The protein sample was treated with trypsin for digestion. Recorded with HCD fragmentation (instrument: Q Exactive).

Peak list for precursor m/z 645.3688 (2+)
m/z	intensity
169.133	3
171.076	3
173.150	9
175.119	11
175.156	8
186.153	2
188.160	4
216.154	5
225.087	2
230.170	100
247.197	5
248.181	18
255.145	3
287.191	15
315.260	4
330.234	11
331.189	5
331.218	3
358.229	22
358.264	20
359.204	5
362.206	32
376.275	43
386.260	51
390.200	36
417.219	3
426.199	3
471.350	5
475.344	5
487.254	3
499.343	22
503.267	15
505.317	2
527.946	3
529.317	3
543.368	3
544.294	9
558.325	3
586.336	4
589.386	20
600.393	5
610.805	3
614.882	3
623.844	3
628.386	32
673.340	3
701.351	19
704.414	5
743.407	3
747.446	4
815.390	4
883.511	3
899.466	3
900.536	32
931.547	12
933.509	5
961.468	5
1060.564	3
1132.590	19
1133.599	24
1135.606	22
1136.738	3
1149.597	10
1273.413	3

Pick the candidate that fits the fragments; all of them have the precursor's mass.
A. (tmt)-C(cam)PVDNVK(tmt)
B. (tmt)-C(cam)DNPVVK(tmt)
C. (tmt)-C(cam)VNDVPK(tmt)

A, sequence (tmt)-C(cam)PVDNVK(tmt). How many b and y ions match? 9 for A, 5 for B and 3 for C.

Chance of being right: 0.99
Peaks accounted for: 230.170 intact tag, 358.264 y1-H2O, 362.206 a1, 376.275 y1, 390.200 b1, 426.199 int. PVDN, 475.344 y2, 487.254 b2, 558.325 a3, 589.386 y3, 701.351 b4, 704.414 y4, 815.390 b5, 883.511 y6-NH3, 900.536 y6